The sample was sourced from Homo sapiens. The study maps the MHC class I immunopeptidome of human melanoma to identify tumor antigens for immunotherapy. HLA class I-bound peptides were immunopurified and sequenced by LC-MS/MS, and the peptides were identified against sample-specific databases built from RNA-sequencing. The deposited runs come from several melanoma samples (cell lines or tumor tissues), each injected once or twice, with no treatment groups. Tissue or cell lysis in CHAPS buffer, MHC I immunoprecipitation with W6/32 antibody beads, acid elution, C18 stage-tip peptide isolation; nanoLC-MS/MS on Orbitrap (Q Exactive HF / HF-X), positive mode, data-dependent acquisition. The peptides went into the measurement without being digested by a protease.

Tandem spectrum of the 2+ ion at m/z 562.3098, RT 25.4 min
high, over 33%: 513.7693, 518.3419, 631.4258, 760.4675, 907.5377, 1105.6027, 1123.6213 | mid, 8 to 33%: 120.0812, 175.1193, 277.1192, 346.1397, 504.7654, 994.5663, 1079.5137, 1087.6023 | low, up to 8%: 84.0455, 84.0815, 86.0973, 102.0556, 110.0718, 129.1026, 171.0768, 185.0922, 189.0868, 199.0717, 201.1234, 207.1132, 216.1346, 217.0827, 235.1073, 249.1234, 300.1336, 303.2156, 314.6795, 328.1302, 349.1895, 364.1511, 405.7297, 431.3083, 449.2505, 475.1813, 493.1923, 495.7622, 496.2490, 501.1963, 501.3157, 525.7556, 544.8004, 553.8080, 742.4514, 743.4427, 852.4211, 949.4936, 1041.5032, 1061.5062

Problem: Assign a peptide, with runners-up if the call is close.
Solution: ESFEISKKR (prob. 99%)

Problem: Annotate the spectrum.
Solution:
84.0455 → imm E-H2O
84.0815 → imm K-NH3
86.0973 → imm L/I
102.0556 → a(1)+
120.0812 → imm F
175.1193 → y(1)+
189.0868 → a(2)+
199.0717 → b(2)-H2O+
201.1234 → IS internal
207.1132 → SF-CO internal
216.1346 → SK internal
217.0827 → b(2)+
235.1073 → SF internal
249.1234 → FE-CO internal
277.1192 → FE internal
303.2156 → y(2)+
346.1397 → b(3)-H2O+
364.1511 → b(3)+
431.3083 → y(3)+
475.1813 → b(4)-H2O+
493.1923 → b(4)+
501.3157 → y(4)-NH3+
518.3419 → y(4)+
631.4258 → y(5)+
742.4514 → y(6)-H2O+
743.4427 → y(6)-NH3+
760.4675 → y(6)+
907.5377 → y(7)+
949.4936 → b(8)+
994.5663 → y(8)+

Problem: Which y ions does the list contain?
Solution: y1, y2, y3, y4, y5, y6, y7 and y8.

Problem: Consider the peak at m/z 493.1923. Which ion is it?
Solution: The ion at m/z 493.1923 is b(4)+, corresponding to the first 4 residues (ESFE), charge 1+.

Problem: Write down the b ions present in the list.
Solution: b2, b3, b4 and b8.

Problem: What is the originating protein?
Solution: 1-phosphatidylinositol 4,5-bisphosphate phosphodiesterase beta-1 (PLCB1, Q9NQ66), residues 553 to 561.